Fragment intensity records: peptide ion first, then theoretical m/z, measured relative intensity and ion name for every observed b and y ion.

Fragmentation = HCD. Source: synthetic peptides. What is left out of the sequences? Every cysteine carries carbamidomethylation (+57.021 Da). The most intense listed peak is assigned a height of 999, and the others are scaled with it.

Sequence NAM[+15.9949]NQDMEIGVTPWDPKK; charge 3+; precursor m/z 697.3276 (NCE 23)
147.113  240 = y1
186.087  249 = b2
333.123  178 = b3
372.261  454 = y3
385.713  330 = y6²⁺
436.237  296 = y7²⁺
514.282  190 = y9²⁺
570.824  117 = y10²⁺
758.379  217 = y13²⁺
770.420  999 = y6
871.467  652 = y7
879.430  566 = y15²⁺
950.334  264 = b8
952.948  636 = y16²⁺
970.536  144 = y8
1027.557  477 = y9
1063.418  106 = b9
1120.440  248 = b10

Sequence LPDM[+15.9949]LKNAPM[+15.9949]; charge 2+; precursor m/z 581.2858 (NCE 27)
166.053  68 = y1
211.144  49 = b2
263.106  600 = y2
326.171  37 = b3
334.143  63 = y3
418.704  7 = y7²⁺
448.186  16 = y4
450.236  11 = b8²⁺
473.206  55 = b4
476.217  27 = y8²⁺
498.763  56 = b9²⁺
524.744  999 = y9²⁺
576.281  82 = y5
586.291  33 = b5
689.365  78 = y6
714.385  26 = b6
828.428  27 = b7
836.400  51 = y7
899.466  272 = b8
951.427  137 = y8
1048.480  40 = y9

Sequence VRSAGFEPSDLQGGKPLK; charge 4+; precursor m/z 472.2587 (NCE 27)
147.113  26 = y1
236.137  4 = b5²⁺
256.177  8 = b2
260.197  6 = y2
271.687  2 = y5²⁺
300.197  10 = y6²⁺
309.672  32 = b6²⁺
343.209  5 = b3
348.201  3 = y10³⁺
357.250  57 = y3
364.227  7 = y7²⁺
374.193  50 = b7²⁺
380.552  420 = y11³⁺
414.246  27 = b4
420.769  26 = y8²⁺
422.719  4 = b8²⁺
466.235  2 = b9²⁺
471.267  226 = b5
472.589  3 = y13³⁺
478.282  34 = y9²⁺
485.345  4 = y4
521.798  127 = y10²⁺
542.366  11 = y5
570.325  999 = y11²⁺
596.320  1 = y17³⁺
599.388  99 = y6
618.336  417 = b6
634.846  17 = y12²⁺
727.446  40 = y7
747.378  205 = b7
840.530  20 = y8
955.557  21 = y9
1042.589  28 = y10

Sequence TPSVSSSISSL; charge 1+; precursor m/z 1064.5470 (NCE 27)
199.108  195 = b2
286.140  244 = b3
306.166  94 = y3
385.208  469 = b4
472.240  694 = b5
559.272  337 = b6
646.304  879 = b7
680.346  343 = y7
759.388  999 = b8
779.415  120 = y8
846.420  689 = b9
866.447  147 = y9
933.452  307 = b10
963.499  219 = y10

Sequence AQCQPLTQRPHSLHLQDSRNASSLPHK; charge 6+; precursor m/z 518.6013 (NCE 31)
147.113  458 = y1
191.116  65 = y3²⁺
200.103  598 = b2
284.172  145 = y2
360.134  300 = b3
381.224  544 = y3
488.192  502 = b4
530.610  187 = y14³⁺
542.272  51 = b9²⁺
548.797  999 = y10²⁺
585.245  214 = b5
597.315  169 = y16³⁺
606.310  253 = y11²⁺
670.339  313 = y12²⁺
671.002  89 = b17³⁺
675.352  65 = y18³⁺
726.881  223 = y13²⁺
727.386  161 = y19³⁺
795.411  165 = y14²⁺
803.755  246 = y21³⁺
841.449  99 = y22³⁺

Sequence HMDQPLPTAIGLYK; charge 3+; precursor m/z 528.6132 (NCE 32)
147.113  23 = y1
256.600  48 = b4²⁺
269.107  34 = b2
305.126  72 = b5²⁺
310.176  31 = y2
361.668  4 = b6²⁺
383.229  14 = y7²⁺
384.134  26 = b3
423.260  14 = y3
431.755  80 = y8²⁺
480.282  66 = y4
512.192  999 = b4
593.366  36 = y5
609.245  18 = b5
664.403  46 = y6
722.329  45 = b6
765.451  50 = y7
862.503  440 = y8
975.587  2 = y9

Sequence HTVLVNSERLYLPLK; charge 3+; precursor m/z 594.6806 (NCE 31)
147.113  959 = y1
239.114  887 = b2
260.197  157 = y2
338.182  126 = b3
357.250  958 = y3
451.266  139 = b4
451.795  45 = y7²⁺
470.334  119 = y4
518.780  61 = b9²⁺
550.335  79 = b5
575.322  377 = b10²⁺
616.854  52 = y10²⁺
633.397  39 = y5
656.854  879 = b11²⁺
664.378  46 = b6
666.388  161 = y11²⁺
713.396  999 = b12²⁺
722.930  279 = y12²⁺
746.481  34 = y6
761.922  145 = b13²⁺
772.464  712 = y13²⁺
818.464  126 = b14²⁺
822.988  694 = y14²⁺
880.452  14 = b8
902.582  16 = y7
1118.657  31 = y9
1149.637  16 = b10
1232.700  68 = y10
1312.701  30 = b11
1331.768  38 = y11
1425.785  36 = b12
1444.852  16 = y12

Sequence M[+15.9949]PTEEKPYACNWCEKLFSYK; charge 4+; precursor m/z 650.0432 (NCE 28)
147.113  321 = y1
245.095  539 = b2
310.176  78 = y2
393.231  78 = y6²⁺
397.208  157 = y3
475.186  61 = b4
537.768  90 = y8²⁺
604.228  123 = b5
622.617  744 = y14³⁺
630.808  212 = y9²⁺
657.361  158 = y5
665.315  207 = y15³⁺
669.279  91 = b11²⁺
687.829  328 = y10²⁺
708.329  325 = y16³⁺
732.323  109 = b6
751.343  186 = y17³⁺
767.844  373 = y11²⁺
785.026  946 = y18³⁺
803.363  397 = y12²⁺
817.377  999 = y19³⁺
884.895  175 = y13²⁺
914.498  110 = y7
933.421  637 = y14²⁺
1074.529  103 = y8

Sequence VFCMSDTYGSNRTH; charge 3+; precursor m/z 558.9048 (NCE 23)
156.077  28 = y1
247.144  151 = b2
257.124  9 = y2
307.654  3 = y5²⁺
336.165  10 = y6²⁺
407.175  72 = b3
413.226  6 = y3
417.696  17 = y7²⁺
468.220  27 = y8²⁺
525.734  25 = y9²⁺
527.268  14 = y4
538.215  5 = b4
569.250  138 = y10²⁺
614.300  18 = y5
634.770  271 = y11²⁺
671.322  86 = y6
714.785  999 = y12²⁺
740.274  2 = b6
788.319  219 = y13²⁺
834.385  33 = y7
841.322  8 = b7
935.433  23 = y8
1050.460  10 = y9
1137.492  27 = y10
1268.532  4 = y11

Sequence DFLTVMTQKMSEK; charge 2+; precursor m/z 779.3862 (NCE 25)
147.113  333 = y1
263.103  694 = b2
276.155  69 = y2
363.187  167 = y3
376.187  403 = b3
477.234  426 = b4
494.228  186 = y4
541.273  111 = y9²⁺
576.303  176 = b5
591.797  560 = y10²⁺
622.323  166 = y5
648.339  730 = y11²⁺
707.343  133 = b6
721.873  381 = y12²⁺
750.381  203 = y6
851.429  450 = y7
982.470  999 = y8
1081.538  513 = y9
1182.586  623 = y10
1195.585  64 = b10
1295.670  62 = y11
1411.660  67 = b12